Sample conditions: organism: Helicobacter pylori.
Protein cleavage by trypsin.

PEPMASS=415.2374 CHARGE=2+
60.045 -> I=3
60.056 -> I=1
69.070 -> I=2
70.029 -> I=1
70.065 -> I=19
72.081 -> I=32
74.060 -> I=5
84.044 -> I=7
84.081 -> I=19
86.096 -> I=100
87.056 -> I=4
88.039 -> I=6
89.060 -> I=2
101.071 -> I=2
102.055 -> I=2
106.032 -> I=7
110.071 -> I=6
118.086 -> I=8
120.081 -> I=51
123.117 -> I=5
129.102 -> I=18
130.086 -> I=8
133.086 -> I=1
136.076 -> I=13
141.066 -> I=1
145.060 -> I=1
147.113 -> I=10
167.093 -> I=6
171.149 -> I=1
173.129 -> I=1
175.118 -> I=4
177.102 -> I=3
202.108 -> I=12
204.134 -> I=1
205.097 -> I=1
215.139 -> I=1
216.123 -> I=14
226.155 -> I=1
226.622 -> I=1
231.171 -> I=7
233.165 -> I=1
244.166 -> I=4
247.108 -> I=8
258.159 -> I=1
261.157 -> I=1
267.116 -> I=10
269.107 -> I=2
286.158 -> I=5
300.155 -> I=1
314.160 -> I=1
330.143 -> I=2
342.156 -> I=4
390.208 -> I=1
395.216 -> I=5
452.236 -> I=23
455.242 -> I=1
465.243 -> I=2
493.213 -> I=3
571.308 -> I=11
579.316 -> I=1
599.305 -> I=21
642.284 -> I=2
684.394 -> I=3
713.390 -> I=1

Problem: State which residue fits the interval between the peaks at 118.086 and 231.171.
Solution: Taking the difference yields 113.085, in agreement with leucine or isoleucine (L/I), residue mass 113.084.

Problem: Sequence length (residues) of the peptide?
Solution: Number of residues: 7.

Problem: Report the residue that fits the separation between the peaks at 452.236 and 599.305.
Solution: Gap: 147.069 | Match: phenylalanine (F) | Residue mass: 147.068

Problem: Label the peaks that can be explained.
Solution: y1 +V at 118.086 | y2 +L at 231.171 | b2 +RT at 258.159 | b3 +H at 395.216 | b4 +G at 452.236 | b4++ at 226.622 | b5 +F at 599.305 | b5++ at 300.155 | a5 at 571.308 | int(GF-CO) at 177.102 | int(GF) at 205.097 | int(HGF) at 342.156 | int(HGFL) at 455.242 | Imm-V at 72.081 | Imm-T at 74.060 | Imm-L/I at 86.096 | Imm-H at 110.071 | Imm-F at 120.081

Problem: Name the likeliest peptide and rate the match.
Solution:
- RTHGFLV, probability 0.90

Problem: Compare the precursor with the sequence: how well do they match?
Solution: Calc. m/z 415.2376, error -0.5 ppm.

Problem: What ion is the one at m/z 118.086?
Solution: Assignment for m/z 118.086: y1, i.e. the last residue (V), charge 1+.

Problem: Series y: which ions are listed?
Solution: y1 and y2.